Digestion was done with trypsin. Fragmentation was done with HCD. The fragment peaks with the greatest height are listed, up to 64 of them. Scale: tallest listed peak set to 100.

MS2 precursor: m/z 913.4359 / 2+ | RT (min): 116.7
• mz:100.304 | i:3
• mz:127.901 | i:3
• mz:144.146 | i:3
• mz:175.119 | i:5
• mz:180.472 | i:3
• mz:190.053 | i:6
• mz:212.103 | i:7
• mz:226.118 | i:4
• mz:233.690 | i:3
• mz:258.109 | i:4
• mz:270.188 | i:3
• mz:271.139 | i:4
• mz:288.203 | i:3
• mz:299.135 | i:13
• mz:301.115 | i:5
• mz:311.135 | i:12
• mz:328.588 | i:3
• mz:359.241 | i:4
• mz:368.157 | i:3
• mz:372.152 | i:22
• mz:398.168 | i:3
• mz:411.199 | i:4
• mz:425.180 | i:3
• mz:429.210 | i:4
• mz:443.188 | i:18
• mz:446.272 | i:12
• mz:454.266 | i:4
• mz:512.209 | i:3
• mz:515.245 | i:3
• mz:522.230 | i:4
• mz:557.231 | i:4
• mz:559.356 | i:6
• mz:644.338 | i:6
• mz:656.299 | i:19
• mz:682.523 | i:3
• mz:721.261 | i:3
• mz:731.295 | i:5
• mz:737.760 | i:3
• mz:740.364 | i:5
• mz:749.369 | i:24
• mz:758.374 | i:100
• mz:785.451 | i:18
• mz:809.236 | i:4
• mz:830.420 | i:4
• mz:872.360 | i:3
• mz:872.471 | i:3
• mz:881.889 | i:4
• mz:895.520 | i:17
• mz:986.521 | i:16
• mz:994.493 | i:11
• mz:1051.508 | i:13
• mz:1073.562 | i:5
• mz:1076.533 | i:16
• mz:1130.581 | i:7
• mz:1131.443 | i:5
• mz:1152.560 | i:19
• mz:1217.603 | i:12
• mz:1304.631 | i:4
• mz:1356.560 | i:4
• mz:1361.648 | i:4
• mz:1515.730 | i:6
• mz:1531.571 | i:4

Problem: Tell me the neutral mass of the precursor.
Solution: 1824.857 Da, which is the difference m/z − 1.00728 multiplied by 2.

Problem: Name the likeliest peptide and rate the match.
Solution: [Gln->pyro-Glu]-QAGAPGGSSGSGGSPELSALR 99%

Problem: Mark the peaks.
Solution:
y(1)+	175.119
y(2)+	288.203
y(3)+	359.241
y(4)+	446.272
y(5)+	559.356
y(7)+	785.451
y(8)+	872.471
y(10)+	986.521
y(11)+	1073.562
y(12)+	1130.581
y(13)+	1217.603
y(14)+	1304.631
y(15)+	1361.648
y(17)+	1515.730
y(17)++	758.374
b(4)+	311.135
b(7)+	522.230
y(17)-H2O++	749.369
a(3)+	212.103
internal GAP	226.118
internal PGGS	299.135
internal PGGSSG	443.188

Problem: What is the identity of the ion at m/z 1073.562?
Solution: The signal at m/z 1073.562 is annotated y(11)+: the last 11 residues (SGGSPELSALR), charge 1+.

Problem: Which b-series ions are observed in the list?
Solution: b4 and b7.

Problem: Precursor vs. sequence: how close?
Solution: Error -1.6 ppm vs. calculated m/z 913.4374.